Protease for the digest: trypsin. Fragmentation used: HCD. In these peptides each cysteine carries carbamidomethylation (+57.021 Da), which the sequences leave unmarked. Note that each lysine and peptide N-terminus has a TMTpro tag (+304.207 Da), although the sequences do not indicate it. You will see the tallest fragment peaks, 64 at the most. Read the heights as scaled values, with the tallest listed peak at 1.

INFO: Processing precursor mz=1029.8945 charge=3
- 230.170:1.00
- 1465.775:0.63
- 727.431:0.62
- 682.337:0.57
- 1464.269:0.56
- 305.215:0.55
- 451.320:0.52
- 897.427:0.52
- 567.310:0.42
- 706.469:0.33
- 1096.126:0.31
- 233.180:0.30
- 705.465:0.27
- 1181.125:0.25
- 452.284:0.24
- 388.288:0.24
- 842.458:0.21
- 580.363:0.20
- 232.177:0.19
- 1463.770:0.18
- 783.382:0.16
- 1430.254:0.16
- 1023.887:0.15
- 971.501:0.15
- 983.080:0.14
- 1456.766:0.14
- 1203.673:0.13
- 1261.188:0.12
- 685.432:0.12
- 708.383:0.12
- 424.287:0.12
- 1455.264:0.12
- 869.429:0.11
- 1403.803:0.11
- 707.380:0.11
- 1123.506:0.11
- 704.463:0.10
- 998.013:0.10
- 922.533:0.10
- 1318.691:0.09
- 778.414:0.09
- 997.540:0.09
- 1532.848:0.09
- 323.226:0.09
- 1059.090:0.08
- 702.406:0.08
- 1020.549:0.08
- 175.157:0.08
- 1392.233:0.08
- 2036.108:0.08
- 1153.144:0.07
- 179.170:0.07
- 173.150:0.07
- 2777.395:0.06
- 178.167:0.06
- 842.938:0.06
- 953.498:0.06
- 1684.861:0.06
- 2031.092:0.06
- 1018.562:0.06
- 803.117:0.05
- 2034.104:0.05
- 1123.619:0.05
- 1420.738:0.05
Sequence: FDDTNPEKEKEDFEK
Estimated confidence: 0.99
Modifications: only the fixed ones | Mass error: +2.0 ppm | Bonds covered: 13 of 14 | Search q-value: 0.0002 | Protein's organism: Homo sapiens | Stretches of unproven order: P6-E7
Explained peaks:
  305.215 intact tag
  424.287 a1
  451.320 y1
  452.284 b1
  567.310 b2
  580.363 y2
  682.337 b3
  702.406 y6^2
  727.431 y3
  778.414 b8^2
  783.382 b4
  842.458 y4
  842.938 b9^2
  869.429 a5
  897.427 b5
  953.498 y5-H2O
  971.501 y5
  983.080 y8^2
  1023.887 precursor-H2O^3
  1059.090 b10^2
  1096.126 y10^2
  1123.619 b11^2
  1153.144 y11^2
  1181.125 b12^2
  1203.673 y12^2
  1261.188 y13^2
  1318.691 y14^2
  1403.803 y6
  1532.848 y7
  1684.861 b9